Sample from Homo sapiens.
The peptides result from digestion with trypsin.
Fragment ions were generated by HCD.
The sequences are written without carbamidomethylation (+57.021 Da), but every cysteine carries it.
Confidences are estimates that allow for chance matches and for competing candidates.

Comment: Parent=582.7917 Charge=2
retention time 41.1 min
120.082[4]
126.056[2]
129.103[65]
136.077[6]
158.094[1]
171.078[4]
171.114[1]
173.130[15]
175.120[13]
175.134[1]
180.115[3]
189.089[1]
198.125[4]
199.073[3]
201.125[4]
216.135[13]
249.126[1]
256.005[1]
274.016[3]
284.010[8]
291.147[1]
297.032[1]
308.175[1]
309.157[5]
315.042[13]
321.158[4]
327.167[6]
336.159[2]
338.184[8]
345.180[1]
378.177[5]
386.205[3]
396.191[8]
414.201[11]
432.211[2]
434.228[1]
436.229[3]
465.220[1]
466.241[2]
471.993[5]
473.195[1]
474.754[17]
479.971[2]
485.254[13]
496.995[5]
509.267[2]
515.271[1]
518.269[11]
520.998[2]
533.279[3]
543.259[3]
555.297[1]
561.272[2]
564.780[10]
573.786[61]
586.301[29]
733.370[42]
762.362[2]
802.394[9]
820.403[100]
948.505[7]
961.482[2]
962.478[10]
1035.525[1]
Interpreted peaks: 175.12 -> y1+ +R; 338.18 -> y2+ +Y; 485.25 -> y3+ +F; 586.30 -> y4+ +T; 733.37 -> y5+ +F; 820.40 -> y6+ +S; 948.51 -> y7+ +K; 474.75 -> y7++; 1035.53 -> y8+ +S; 518.27 -> y8++; 345.18 -> b3+ +ESK; 432.21 -> b4+ +S; 414.20 -> b7++ +FTF; 158.09 -> y1-NH3+; 321.16 -> y2-NH3+; 802.39 -> y6-H2O+; 466.24 -> y7-NH3++; 509.27 -> y8-H2O++; 199.07 -> b2-H2O+; 327.17 -> b3-H2O+; 561.27 -> b5-H2O+; 189.09 -> a2+; 573.79 -> precursor-H2O++; 198.13 -> int. SK-H2O; 216.14 -> int. SK; 249.13 -> int. FT; 336.16 -> int. SFT; 396.19 -> int. FTF; 120.08 -> immonium F; 136.08 -> immonium Y
Best match: ESKSFTFYR
Confidence in the match: 99%
Mods: none
Theoretical neutral mass: 1163.5611 Da
Precursor error: +6.6 ppm
Intensity explained: 67%
Source protein: Interleukin-36 receptor antagonist protein (IL36RN, Q9UBH0)
Protein's organism: Homo sapiens
Observed mass: 1163.569 Da